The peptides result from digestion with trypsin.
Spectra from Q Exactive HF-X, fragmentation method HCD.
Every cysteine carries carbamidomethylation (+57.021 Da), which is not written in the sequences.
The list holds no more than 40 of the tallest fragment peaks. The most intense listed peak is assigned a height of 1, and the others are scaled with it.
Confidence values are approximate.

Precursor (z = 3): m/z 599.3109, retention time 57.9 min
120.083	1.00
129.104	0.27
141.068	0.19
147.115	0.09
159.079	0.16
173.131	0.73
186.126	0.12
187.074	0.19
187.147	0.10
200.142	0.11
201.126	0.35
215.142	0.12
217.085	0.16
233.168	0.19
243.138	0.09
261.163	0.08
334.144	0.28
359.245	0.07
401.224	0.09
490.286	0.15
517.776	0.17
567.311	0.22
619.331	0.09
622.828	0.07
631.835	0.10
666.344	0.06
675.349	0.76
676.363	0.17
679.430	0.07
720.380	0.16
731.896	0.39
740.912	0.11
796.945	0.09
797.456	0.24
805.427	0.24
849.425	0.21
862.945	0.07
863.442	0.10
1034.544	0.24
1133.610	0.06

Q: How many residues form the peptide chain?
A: The peptide has 16 residues.

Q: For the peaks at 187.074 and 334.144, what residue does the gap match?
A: Gap 147.070: phenylalanine (F), residue mass 147.068.

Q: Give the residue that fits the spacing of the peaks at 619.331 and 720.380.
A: A difference of 101.049 is observed; it matches threonine (T), residue mass 101.048.

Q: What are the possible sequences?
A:
1. ADFLSEVGKETEMLAR: firm

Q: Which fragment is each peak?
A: 359.245 = y3, 490.286 = y4, 619.331 = y5, 720.380 = y6, 849.425 = y7, 1034.544 = y9, 517.776 = y9++, 1133.610 = y10, 567.311 = y10++, 631.835 = y11++, 675.349 = y12++, 731.896 = y13++, 805.427 = y14++, 862.945 = y15++, 187.074 = b2, 334.144 = b3, 622.828 = y11-H2O++, 666.344 = y12-H2O++, 159.079 = a2, 173.131 = internal-LS-CO, 186.126 = internal-GK, 201.126 = internal-LS, 217.085 = internal-SE, 233.168 = internal-FL-CO, 261.163 = internal-FL, 120.083 = Imm-F, 863.442 = y15++ isotope

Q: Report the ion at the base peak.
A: That peak, m/z 120.083, is Imm-F: the immonium ion of phenylalanine.